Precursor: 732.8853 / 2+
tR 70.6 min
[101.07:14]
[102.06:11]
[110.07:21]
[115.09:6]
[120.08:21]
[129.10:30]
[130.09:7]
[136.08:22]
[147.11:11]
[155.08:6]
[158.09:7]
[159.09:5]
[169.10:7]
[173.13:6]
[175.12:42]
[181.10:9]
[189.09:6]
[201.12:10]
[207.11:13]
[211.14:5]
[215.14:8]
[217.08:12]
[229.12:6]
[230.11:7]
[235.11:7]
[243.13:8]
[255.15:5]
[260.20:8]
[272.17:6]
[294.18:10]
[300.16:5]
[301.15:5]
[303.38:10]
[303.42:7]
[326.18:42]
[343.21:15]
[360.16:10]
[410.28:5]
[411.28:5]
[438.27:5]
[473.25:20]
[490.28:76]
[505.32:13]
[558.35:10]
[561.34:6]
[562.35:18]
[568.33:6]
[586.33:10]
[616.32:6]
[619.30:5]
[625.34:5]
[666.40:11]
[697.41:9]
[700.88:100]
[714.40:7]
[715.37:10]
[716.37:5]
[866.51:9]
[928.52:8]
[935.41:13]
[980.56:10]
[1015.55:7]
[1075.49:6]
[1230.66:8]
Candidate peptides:
1) SFSYNSLLLQHR, fairly confident
2) TSPNHRYTFTLK, doubtful
More than one sequence is compatible with the scan.
Mods: none | Elemental formula: C66H101N19O19 | Monoisotopic mass: 1463.7521 Da | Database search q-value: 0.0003 | Source protein: Zinc finger protein 62 homolog (ZFP62, Q8NB50) | Protein positions: 429-440 | Protein's organism: Homo sapiens | Neutral mass: 1463.756 Da
Ion assignments, taking the likeliest candidate:
y1: 175.12
y5: 666.40
y8: 980.56
y10: 1230.66
y1-NH3: 158.09
a2: 207.11
imm Q: 101.07
imm H: 110.07
imm F: 120.08
imm Y: 136.08

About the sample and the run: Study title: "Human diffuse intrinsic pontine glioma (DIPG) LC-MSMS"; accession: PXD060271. The origin of the sample is Homo sapiens. Conditions of this sample: material: cells; extract: anti-Flag immunoprecipitation. Enzyme: trypsin. Instrument: Q Exactive HF (fragmentation by HCD).